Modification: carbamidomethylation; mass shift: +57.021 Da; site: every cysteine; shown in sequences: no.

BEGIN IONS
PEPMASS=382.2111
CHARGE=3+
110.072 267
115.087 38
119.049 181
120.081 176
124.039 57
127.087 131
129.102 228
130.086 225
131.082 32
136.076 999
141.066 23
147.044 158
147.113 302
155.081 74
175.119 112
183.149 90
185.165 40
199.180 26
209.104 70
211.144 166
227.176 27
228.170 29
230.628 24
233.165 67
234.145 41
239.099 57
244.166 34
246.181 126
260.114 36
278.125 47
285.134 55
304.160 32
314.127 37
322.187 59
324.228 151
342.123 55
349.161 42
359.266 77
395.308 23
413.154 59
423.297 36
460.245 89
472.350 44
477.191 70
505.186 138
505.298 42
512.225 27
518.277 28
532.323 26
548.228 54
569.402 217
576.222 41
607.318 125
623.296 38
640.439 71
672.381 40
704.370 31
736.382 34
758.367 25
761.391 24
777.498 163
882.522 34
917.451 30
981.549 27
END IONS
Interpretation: YGM(ox)HAPLLVK
How sure: 99%
PTMs: oxidation on M3
Chemical formula: C53H85N13O13S
Calculated mass: 1143.6111 Da
Error: +0.4 ppm
Identified fragments: imm(Y) 136.076, y1 147.113, imm(H) 110.072, y1-H2O 129.102, y1-NH3 130.086, y5 569.402, PL internal 211.144, y7 777.498, PLL internal 324.228, b4 505.186, y2 246.181, PL-CO internal 183.149, y3 359.266, y6 640.439, a4 477.191, HA internal 209.104, GM(ox)H internal 342.123, a5 548.228, y4 472.350, b5 576.222, PLLV internal 423.297, y2-H2O 228.170, LL internal 227.176, b5-CH4SO 512.225, y9 981.549, LL-CO internal 199.180

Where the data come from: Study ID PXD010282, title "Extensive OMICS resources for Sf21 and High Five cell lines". Organisms in this study: Spodoptera frugiperda and Trichoplusia ni. Experimental condition: strain: Sf21; material: cells; extract: tryptic peptides, high pH reversed-phase prefractionated; method: MaxQuant Andromeda peak list, HCD FTMS. Protease for the digest: trypsin. Fragment peaks have been charge-reduced to 1+ wherever their charge could be determined.